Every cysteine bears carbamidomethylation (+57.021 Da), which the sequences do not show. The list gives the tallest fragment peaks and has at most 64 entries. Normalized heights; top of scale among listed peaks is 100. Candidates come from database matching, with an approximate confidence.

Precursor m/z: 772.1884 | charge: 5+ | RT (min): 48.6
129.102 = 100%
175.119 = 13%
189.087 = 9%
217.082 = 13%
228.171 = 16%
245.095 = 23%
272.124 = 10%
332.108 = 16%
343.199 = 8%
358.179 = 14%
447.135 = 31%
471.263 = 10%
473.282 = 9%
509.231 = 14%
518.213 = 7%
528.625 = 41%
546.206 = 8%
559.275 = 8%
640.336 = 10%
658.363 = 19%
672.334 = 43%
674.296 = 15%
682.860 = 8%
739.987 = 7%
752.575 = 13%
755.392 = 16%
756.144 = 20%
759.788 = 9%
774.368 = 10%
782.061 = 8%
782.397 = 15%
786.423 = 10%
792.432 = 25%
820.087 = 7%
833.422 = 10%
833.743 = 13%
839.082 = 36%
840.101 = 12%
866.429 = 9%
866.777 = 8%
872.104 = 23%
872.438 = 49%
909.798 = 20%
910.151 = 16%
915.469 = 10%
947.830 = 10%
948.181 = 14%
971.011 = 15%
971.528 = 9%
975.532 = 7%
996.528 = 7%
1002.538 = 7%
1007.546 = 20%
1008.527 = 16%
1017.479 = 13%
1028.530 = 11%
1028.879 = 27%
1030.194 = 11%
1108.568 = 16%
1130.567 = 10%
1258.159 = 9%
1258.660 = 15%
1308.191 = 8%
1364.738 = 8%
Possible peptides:
1) VKDTDDVPM(+15.99)ILVGNKCDLEDERVVGKEQGQNLAR [firm]
Mods: oxidation on M9
Elemental formula: C160H270N48O58S2
Calculated monoisotopic mass: 3855.9095 Da
Error: -1.0 ppm
Matched intensity: 42%
Peak labels:
y1	175.119
y4	473.282
y6	658.363
y7	786.423
y8	915.469
y14++	792.432
y14+++	528.625
y17++	971.011
y18++	1028.530
y20+++	782.061
y22+++	839.082
y23+++	872.104
y24+++	909.798
b2	228.171
b3	343.199
b5	559.275
b6	674.296
b9++	509.231
internal DTD	332.108
internal PM(+15.99)I	358.179
internal DTDD	447.135
internal PM(+15.99)IL	471.263
y20+++ isotope	782.397
y23+++ isotope	872.438

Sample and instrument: The sample under study is from Homo sapiens. Sample conditions: clinical group: histologically normal; time: fetal; material: gut; extract: basic reversed-phase peptide fractionation; method: basic reversed-phase fractionation, LTQ Orbitrap Elite; fraction: 06. The protein sample was treated with trypsin for digestion. Fragmentation by HCD.